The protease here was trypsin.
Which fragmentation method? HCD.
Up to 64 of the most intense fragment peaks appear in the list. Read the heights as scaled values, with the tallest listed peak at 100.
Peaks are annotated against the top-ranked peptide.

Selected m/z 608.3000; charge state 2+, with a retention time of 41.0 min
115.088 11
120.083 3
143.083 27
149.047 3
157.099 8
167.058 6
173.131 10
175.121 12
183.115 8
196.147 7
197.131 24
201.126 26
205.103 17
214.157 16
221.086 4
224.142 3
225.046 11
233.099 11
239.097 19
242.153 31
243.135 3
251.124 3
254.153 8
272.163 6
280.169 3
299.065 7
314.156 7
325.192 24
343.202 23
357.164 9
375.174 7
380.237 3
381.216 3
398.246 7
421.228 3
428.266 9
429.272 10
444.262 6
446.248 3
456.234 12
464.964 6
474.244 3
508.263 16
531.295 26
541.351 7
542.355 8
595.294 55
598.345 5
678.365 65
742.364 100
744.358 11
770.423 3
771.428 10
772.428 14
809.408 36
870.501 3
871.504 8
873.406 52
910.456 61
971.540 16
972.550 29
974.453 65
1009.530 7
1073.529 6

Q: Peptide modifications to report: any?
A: Yes. Modification list: oxidation on M10.

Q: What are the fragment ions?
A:
115.088	a2
120.083	F immonium
143.083	b2
173.131	internal VT-CO
175.121	y1
183.115	internal VT-H2O
201.126	internal VT
205.103	internal TM-CO
214.157	a3
224.142	b3-H2O
233.099	internal TM
242.153	b3
254.153	internal AVT-H2O
272.163	internal AVT
325.192	b4-H2O
343.202	b4
421.228	y3
444.262	y4-CH4SO
446.248	a5
456.234	b5-H2O
474.244	b5
508.263	y4
531.295	y5-CH4SO
595.294	y5
678.365	y6-CH4SO
742.364	y6
809.408	y7-CH4SO
873.406	y7
910.456	y8-CH4SO
974.453	y8
1009.530	y9-CH4SO
1073.529	y9

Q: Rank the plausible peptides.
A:
#1 AAVTMFSSVM(+15.99)R | 99%

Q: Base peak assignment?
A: The ion at m/z 742.364 is y6, corresponding to the last 6 residues (FSSVMR), charge 1+.

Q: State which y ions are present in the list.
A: y1, y3, y4, y5, y6, y7, y8 and y9.

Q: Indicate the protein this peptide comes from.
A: 17-beta-hydroxysteroid dehydrogenase type 2 (HSD17B2, P37059), residues 237 to 247.

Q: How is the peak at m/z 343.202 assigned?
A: That's b4 at m/z 343.202, in other words the first 4 residues (AAVT), charge 1+.